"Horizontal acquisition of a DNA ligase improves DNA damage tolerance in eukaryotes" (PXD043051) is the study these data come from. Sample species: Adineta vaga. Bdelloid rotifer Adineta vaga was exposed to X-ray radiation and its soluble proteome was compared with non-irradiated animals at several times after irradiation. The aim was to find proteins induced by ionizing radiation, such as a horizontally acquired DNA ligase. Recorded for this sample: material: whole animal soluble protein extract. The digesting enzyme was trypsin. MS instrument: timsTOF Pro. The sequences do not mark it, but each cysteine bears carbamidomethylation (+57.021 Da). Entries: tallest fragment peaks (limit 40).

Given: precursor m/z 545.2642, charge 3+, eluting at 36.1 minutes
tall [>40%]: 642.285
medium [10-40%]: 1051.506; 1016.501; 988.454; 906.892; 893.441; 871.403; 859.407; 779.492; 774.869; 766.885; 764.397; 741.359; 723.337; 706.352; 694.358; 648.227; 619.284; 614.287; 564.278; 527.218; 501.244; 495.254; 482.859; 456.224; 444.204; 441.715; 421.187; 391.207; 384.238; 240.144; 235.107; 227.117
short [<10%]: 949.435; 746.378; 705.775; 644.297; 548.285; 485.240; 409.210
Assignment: SRPDGEVEQNLFDK [fairly high]
Theoretical neutral mass: 1632.7744 Da
Backbone bonds with an ion: 5 of 13
Neutral mass: 1632.771 Da
Ions assigned: b6+ = 642.285 | y7+ = 893.441 | b7+ = 741.359 | b2-NH3+ = 227.117 | y6+ = 764.397 | b7-H2O+ = 723.337 | b4+ = 456.224 | y3+ = 409.210 | internal EQNL = 485.240 | y6-H2O+ = 746.378